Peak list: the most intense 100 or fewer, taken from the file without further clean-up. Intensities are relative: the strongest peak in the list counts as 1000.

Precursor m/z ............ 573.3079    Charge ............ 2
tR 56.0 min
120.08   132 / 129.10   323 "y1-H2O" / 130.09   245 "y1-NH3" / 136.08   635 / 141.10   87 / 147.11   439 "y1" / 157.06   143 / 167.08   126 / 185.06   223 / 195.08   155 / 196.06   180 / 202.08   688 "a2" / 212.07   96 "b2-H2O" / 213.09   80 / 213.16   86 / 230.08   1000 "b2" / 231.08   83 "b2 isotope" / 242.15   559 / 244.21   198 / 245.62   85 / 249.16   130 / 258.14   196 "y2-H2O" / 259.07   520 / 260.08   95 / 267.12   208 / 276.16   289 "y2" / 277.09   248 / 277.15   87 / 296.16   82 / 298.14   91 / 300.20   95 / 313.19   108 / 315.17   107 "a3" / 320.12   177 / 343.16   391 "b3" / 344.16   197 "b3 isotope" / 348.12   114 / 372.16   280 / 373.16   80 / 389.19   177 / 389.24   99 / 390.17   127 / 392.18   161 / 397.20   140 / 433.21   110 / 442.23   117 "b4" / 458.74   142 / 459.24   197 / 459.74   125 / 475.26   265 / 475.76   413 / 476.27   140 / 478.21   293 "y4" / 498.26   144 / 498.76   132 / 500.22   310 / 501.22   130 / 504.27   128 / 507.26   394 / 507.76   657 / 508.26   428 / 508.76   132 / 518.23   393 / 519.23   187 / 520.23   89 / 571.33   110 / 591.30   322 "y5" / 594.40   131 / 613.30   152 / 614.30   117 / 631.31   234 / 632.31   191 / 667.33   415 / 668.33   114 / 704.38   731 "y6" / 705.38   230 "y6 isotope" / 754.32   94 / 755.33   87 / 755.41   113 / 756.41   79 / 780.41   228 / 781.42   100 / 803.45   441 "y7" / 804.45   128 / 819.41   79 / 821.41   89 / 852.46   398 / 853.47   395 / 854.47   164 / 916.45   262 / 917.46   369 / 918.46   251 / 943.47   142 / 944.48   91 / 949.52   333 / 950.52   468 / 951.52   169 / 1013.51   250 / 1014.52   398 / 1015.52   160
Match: DNLVILSDEK, probability 99%
Mods: none
Chemical formula: C49H84N12O19
Intensity explained: 27%
Cleavages seen: 7 of 9
Protein: Ral GTPase-activating protein subunit alpha/beta N-terminal domain-containing protein (EHI_166480, C4M7F4)
Location: 790-799
Taxon: Entamoeba histolytica
Observed mass: 1144.601 Da

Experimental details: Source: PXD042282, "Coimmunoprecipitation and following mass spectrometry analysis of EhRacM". The origin of the sample is Entamoeba histolytica HM-1:IMSS. Sample conditions: strain: HM-1:IMSS; material: trophozoites; genotype: HA-EhRacM overexpression; treatment: DSP crosslinking; medium: BIS medium; extract: anti-HA co-immunoprecipitation eluate. Proteins were cut into peptides with trypsin. Recorded on Orbitrap Fusion Lumos.